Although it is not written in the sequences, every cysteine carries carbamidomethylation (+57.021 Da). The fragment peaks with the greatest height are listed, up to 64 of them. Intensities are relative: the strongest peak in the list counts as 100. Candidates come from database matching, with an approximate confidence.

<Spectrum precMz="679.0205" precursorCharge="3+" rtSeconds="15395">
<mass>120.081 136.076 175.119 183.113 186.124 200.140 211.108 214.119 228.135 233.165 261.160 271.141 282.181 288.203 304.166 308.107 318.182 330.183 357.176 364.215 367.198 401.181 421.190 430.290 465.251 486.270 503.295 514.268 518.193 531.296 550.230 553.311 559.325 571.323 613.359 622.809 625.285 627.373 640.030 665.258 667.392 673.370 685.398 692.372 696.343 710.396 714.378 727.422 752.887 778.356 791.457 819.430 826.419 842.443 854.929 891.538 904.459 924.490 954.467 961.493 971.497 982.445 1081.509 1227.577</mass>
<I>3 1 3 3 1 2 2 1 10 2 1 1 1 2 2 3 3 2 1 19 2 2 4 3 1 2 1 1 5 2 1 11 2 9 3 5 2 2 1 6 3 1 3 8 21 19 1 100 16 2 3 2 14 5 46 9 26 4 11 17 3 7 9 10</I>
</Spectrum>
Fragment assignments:
ion	m/z
imm F	120.081
y1	175.119
NV-CO internal	186.124
a2	200.140
b2-NH3	211.108
NV internal	214.119
b2	228.135
FI-CO internal	233.165
FI internal	261.160
NVG internal	271.141
VGF internal	304.166
FC internal	308.107
GFI internal	318.182
y6^2	364.215
b4-NH3	367.198
IFC internal	421.190
y3	430.290
GFIF internal	465.251
b5-NH3	514.268
CIED internal	518.193
b5	531.296
PAEVR internal	553.311
y10^2	622.809
y11^2	696.343
y6-NH3	710.396
y6	727.422
y12^2	752.887
b7	791.457
y13^2	826.419
y7	842.443
y14^2	854.929
y15^2	904.459
y8-NH3	954.467
y16^2	961.493
y8	971.497
y10-NH3	1227.577
Best hit: LNVGFIFCIEDPAEVRR
Match confidence: 99%
Also possible: -
Molecular formula: C91H143N25O26S
Matched intensity: 81%
Bonds covered: 12 of 16
Protein match: 60S acidic ribosomal protein P0 (BN1205_071330, A0A0F7VC17)

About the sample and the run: The study's record names Homo sapiens and Toxoplasma gondii RH. Conditions of this sample: strain: RH AP2XII-1 mAID / AP2XI-2 mAID; material: infected human foreskin fibroblast cells; genotype: AP2XII-1 and AP2XI-2 conditional double knockdown (auxin-inducible degron); treatment: indole-3-acetic acid (AP2 depletion); time: 48 h; medium: DMEM with 10% fetal bovine serum. Protein digestion was performed with trypsin. Acquisition was done on Q Exactive HF.